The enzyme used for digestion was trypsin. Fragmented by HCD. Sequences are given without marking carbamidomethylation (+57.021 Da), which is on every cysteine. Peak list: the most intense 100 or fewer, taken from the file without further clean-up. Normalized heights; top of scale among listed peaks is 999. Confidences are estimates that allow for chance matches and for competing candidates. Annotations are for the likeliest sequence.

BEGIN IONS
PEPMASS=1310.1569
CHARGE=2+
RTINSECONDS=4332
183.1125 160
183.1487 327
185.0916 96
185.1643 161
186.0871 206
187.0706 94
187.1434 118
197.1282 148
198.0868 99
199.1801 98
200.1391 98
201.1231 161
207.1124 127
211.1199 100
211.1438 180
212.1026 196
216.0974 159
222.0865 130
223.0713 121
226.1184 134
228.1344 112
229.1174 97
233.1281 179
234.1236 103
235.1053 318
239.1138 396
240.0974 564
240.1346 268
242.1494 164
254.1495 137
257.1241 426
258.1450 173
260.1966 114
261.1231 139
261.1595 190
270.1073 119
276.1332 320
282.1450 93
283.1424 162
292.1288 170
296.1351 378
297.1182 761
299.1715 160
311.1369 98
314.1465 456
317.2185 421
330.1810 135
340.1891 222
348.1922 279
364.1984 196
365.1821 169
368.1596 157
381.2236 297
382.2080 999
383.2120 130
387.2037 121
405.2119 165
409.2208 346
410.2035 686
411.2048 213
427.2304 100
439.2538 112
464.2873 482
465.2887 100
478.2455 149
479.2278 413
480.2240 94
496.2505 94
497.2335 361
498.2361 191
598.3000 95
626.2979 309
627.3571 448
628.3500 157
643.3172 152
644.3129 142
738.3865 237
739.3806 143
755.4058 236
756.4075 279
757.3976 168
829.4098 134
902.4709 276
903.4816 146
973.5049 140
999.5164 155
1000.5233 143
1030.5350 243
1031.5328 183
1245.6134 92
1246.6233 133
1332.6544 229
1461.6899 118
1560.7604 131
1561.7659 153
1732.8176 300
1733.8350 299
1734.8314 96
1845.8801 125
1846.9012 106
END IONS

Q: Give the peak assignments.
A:
y2 +LK: 260.1966
y3 +G: 317.2185
y4 +F: 464.2873
y5 +Y: 627.3571
y6 +Q: 755.4058
y7 +F: 902.4709
y8 +A: 973.5049
y9 +G: 1030.5350
y11 +SQ: 1245.6134
y12 +S: 1332.6544
y13 +E: 1461.6899
y14 +V: 1560.7604
y16 +GD: 1732.8176
y17 +I: 1845.8801
b2 +QQ: 257.1241
b3 +G: 314.1465
b4 +I: 427.2304
y6-NH3: 738.3865
y15-H2O 2+: 829.4098
b2-H2O: 239.1138
b2-NH3: 240.0974
b3-H2O: 296.1351
b3-NH3: 297.1182
b4-H2O: 409.2208
b4-NH3: 410.2035
b5-H2O: 496.2505
b5-NH3: 497.2335
b6-H2O: 643.3172
b7-H2O: 756.4075
b7-NH3: 757.3976
internal IS-H2O: 183.1125
internal QG: 186.0871
internal SQ-H2O: 198.0868
internal IS: 201.1231
internal SF-CO: 207.1124
internal SQ: 216.0974
internal VE: 229.1174
internal SF: 235.1053
internal GIS-H2O: 240.1346
internal GIS: 258.1450
internal FL: 261.1595
internal FQ: 276.1332
internal YF-CO: 283.1424
internal QY: 292.1288
internal QGI: 299.1715
internal YF: 311.1369
internal ISF-H2O: 330.1810
internal ISF: 348.1922
internal YFG: 368.1596
internal GISF: 405.2119
b4-NH3 13C: 411.2048
y4 13C: 465.2887
b5-NH3 13C: 498.2361
y7 13C: 903.4816
y9 13C: 1031.5328
y11 13C: 1246.6233
y14 13C: 1561.7659
y16 13C: 1733.8350
y16 13C2: 1734.8314

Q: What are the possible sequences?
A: QQGISFLIGDVESSQGAFQYFGLK
ID confidence: high, 99%

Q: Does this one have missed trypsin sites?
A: Missed sites: 0.

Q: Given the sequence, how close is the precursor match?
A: Taking 1310.1581 as the calculated m/z, the error equals -0.9 ppm.

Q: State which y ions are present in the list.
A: y2, y3, y4, y5, y6, y7, y8, y9, y11, y12, y13, y14, y16 and y17.